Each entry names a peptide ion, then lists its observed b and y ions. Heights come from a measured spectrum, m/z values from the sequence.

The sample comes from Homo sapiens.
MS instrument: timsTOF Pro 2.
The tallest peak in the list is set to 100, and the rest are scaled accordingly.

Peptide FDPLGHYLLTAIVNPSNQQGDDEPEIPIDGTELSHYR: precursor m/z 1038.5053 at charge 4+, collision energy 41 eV
644.320 91 y11++
667.320 81 b6
671.364 100 b12++
777.919 27 b14++
962.469 83 y8
991.013 36 b18++
993.458 53 y17++
1055.042 60 b19++
1056.551 44 b9
1077.496 55 y9
1150.027 42 y20++
1157.599 28 b10
1198.579 67 b22++
1207.049 66 y21++
1228.636 42 b11
1287.633 41 y11
1299.091 84 y23++
1341.720 10 b12
1497.707 57 y27++

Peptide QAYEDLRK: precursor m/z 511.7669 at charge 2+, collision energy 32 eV
303.214 74 y2
416.298 87 y3
531.325 36 y4
660.367 43 y5
823.431 100 y6
894.468 12 y7

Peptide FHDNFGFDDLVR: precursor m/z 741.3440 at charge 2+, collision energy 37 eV
274.187 27 y2
285.135 86 b2
387.271 22 y3
400.162 38 b3
502.298 40 y4
514.204 34 b4
617.325 49 y5
661.273 100 b5
718.294 13 b6
764.394 15 y6
821.415 49 y7
968.484 20 y8
980.390 26 b8
1082.526 31 y9
1095.417 26 b9
1197.553 37 y10
1208.501 27 b10

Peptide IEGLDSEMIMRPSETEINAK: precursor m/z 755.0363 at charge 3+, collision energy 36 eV
243.134 65 b2
300.155 64 b3
445.277 68 y4
638.322 39 y11++
675.367 69 y6
694.864 31 y12++
744.341 9 b7
760.384 67 y13++
804.410 21 y7
824.905 53 y14++
868.421 69 y15++
875.382 47 b8
925.935 76 y16++
982.477 29 y17++
988.466 44 b9
988.495 73 y9
1010.988 100 y18++
1075.509 56 y19++
1689.782 22 b15

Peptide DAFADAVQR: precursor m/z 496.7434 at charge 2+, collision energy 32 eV
334.140 36 b3
405.177 33 b4
473.283 100 y4
588.310 22 y5
659.347 57 y6
806.416 72 y7